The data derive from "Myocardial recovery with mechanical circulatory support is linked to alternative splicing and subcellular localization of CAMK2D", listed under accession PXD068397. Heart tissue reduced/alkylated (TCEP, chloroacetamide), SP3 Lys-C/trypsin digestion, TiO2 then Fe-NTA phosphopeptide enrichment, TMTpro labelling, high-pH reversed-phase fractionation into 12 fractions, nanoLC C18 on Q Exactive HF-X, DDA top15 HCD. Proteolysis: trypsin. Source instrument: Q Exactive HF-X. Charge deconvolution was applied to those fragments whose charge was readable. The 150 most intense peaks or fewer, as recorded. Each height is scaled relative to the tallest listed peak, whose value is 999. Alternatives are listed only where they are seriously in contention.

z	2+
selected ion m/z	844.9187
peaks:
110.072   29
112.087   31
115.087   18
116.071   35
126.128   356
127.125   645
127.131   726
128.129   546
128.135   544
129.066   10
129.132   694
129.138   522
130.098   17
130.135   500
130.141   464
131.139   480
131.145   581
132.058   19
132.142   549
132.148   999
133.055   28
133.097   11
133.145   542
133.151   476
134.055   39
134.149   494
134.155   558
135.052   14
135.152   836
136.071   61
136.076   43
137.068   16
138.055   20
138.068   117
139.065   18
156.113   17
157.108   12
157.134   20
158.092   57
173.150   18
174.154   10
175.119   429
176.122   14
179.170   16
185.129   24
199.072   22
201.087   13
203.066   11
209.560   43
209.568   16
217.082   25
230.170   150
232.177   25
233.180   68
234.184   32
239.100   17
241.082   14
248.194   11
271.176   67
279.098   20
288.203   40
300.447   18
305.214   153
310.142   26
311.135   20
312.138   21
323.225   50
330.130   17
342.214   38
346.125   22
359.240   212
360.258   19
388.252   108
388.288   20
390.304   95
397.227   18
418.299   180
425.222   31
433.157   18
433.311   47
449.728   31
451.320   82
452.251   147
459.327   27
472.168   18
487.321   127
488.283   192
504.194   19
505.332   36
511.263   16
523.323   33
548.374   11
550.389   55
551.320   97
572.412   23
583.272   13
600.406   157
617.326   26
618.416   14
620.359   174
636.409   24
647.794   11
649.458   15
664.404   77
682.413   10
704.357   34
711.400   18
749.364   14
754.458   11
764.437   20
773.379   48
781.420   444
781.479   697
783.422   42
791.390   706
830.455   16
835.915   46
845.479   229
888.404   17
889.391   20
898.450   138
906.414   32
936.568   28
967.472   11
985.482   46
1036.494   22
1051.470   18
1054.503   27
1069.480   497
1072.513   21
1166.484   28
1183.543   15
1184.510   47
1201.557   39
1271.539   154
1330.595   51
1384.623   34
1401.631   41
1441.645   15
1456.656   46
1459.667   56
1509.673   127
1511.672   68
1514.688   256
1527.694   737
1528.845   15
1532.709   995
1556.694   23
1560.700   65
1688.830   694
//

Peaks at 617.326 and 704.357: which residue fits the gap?
The gap comes to 87.031. The residue that fits is serine (S), residue mass 87.032.

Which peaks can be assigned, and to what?
imm. R-NH3 at 112.087; tag reporter at 126.128; tag reporter at 127.125; tag reporter at 127.131; tag reporter at 128.129; tag reporter at 128.135; tag reporter at 129.132; tag reporter at 129.138; tag reporter at 130.135; tag reporter at 130.141; tag reporter at 131.139; tag reporter at 131.145; tag reporter at 132.142; tag reporter at 132.148; tag reporter at 133.145; tag reporter at 133.151; tag reporter at 134.149; tag reporter at 134.155; tag reporter at 135.152; imm. Y at 136.076; y1-H2O at 157.108; y1-NH3 at 158.092; y1 at 175.119; y1 M+1 at 176.122; y2-NH3 at 271.176; y2 at 288.203; tag ion at 305.214; internal-EEA at 330.130; y3-NH3 at 342.214; internal-SEE at 346.125; y3 at 359.240; a1 at 390.304; b1 at 418.299; internal-SSEE at 433.157; b2-H2O at 487.321; y4 at 488.283; b2 at 505.332; y5 at 617.326; b3 at 620.359; y6 at 704.357; y7-H2O at 773.379; b4 at 783.422; y7 at 791.390; parent-H2O^2 at 835.915; y8-H2O at 888.404; y8-NH3 at 889.391; b5 at 898.450; y8 at 906.414; b6-H2O at 967.472; b6 at 985.482; y9-H2O at 1051.470; b7-H2O at 1054.503; y9 at 1069.480; b7 at 1072.513; b8-H2O at 1183.543; y10 at 1184.510; b8 at 1201.557; y11 at 1271.539; b9 at 1330.595; b10 at 1401.631; parent at 1688.830

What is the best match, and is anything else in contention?
(+304.21)-LSDYDSSEEAIR, probability 99%

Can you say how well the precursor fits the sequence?
From the calculated m/z, 844.9186, an error of +0.2 ppm follows.